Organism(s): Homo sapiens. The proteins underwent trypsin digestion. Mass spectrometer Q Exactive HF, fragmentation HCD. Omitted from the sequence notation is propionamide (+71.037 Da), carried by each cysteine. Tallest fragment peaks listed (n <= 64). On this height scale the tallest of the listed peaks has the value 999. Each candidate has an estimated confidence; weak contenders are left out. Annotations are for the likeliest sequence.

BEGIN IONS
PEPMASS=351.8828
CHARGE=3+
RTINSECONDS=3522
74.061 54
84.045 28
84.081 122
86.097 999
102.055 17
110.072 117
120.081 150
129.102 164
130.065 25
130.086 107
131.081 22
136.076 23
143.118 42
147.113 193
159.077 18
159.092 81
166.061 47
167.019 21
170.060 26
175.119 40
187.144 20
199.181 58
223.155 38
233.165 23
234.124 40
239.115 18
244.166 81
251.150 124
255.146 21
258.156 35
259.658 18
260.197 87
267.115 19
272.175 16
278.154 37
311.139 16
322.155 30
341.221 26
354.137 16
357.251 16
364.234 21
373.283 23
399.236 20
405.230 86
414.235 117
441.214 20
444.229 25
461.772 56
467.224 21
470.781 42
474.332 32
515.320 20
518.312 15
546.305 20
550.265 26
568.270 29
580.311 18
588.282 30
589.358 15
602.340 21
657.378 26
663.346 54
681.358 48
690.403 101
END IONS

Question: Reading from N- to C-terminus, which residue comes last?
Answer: It is lysine (K).

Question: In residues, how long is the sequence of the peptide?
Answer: It has 9 residues.

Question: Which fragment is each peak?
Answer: y1 +K = 147.113; y1^2 = 74.061; y2 +L = 260.197; y3 +L = 373.283; y3^2 = 187.144; y4 +T = 474.332; y5 +D = 589.358; y6 +T = 690.403; y7^2 +H = 414.235; y8^2 +L = 470.781; b3 +LLH = 364.234; b5 +TD = 580.311; b6 +T = 681.358; y1-H2O = 129.102; y1-NH3 = 130.086; y7-H2O^2 = 405.230; y8-H2O^2 = 461.772; b6-H2O = 663.346; a2 = 199.181; internal-LH-CO = 223.155; internal-HT = 239.115; internal-LH = 251.150; internal-LHTD = 467.224; imm. K-NH3 = 84.081; imm. L/I = 86.097; imm. H = 110.072

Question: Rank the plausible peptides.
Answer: LLHTDTLLK, confident

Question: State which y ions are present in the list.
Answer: y1, y2, y3, y4, y5, y6, y7 and y8.